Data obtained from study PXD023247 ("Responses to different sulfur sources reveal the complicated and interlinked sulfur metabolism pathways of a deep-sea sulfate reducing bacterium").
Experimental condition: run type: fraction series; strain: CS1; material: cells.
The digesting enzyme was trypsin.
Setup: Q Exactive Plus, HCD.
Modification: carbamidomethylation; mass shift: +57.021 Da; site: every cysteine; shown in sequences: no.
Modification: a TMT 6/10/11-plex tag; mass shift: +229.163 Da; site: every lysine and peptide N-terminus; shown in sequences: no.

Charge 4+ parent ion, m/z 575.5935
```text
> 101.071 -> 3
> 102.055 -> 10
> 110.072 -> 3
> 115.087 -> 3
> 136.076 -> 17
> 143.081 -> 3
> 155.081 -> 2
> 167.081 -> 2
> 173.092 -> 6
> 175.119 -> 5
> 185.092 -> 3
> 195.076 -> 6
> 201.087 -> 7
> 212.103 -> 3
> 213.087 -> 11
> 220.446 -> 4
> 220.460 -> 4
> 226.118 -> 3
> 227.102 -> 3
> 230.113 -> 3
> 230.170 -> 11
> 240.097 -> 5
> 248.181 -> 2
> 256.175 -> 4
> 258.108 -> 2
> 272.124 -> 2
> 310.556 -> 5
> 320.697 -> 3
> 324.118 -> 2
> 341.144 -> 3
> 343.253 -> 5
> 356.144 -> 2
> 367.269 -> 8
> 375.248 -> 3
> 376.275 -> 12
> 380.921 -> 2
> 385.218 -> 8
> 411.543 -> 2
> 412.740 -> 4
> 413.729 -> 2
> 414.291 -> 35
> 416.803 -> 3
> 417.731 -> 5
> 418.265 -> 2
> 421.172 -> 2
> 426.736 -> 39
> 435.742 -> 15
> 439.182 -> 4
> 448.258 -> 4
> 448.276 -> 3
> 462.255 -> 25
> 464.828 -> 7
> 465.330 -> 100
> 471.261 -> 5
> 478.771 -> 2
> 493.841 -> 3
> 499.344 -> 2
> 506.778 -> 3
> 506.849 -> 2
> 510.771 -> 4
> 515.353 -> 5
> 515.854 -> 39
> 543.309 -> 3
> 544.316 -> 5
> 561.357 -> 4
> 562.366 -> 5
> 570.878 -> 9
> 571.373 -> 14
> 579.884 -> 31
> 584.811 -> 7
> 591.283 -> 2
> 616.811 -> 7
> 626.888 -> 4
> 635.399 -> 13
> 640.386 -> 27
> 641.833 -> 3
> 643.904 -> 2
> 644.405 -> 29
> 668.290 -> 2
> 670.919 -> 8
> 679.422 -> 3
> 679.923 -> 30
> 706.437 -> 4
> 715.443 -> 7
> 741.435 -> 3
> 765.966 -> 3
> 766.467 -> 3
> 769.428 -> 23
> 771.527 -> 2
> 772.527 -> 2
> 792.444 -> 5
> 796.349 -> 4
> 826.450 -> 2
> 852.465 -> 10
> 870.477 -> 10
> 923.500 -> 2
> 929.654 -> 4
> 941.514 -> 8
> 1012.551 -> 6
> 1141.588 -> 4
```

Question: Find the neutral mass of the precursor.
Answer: Evaluating 4 × (m/z − 1.00728) gives 2298.345 Da.

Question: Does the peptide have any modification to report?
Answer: Modifications to report: none.

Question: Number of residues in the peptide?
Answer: Residue count: 15.

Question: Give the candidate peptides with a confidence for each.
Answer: LAPEETAAEQTPVKK
Certainty: 99%

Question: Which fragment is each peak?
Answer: Imm-Q (101.071), Imm-E (102.055), internal-AA-CO (115.087), internal-AA (143.081), internal-TA-H2O (155.081), internal-TA (173.092), internal-AE (201.087), internal-QT-H2O (212.103), internal-PE (227.102), internal-QT (230.113), whole tag (230.170), internal-EQ-H2O (240.097), internal-EQ (258.108), internal-AAE (272.124), y4(3+) (310.556), b1 (343.253), internal-PEE (356.144), y2(2+) (367.269), y1 (376.275), b2 (414.291), y3(2+) (416.803), y4(2+) (465.330), y5-H2O(2+) (506.849), y5(2+) (515.854), y6-H2O(2+) (570.878), y6-NH3(2+) (571.373), y6(2+) (579.884), y7-H2O(2+) (635.399), b4 (640.386), y7(2+) (644.405), y8-H2O(2+) (670.919), y8(2+) (679.923), y9-H2O(2+) (706.437), y9(2+) (715.443), a5 (741.435), y10(2+) (765.966), y10(2+) iso1 (766.467), b5 (769.428), b6-H2O (852.465), b6 (870.477), b7-H2O (923.500), y4 (929.654), b7 (941.514), b8 (1012.551), b9 (1141.588)

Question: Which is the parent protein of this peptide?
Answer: PEGA domain-containing protein (E8L03_03875, A0ABX6NKT9), residues 126 to 140 (other genes whose proteins hold it: 1).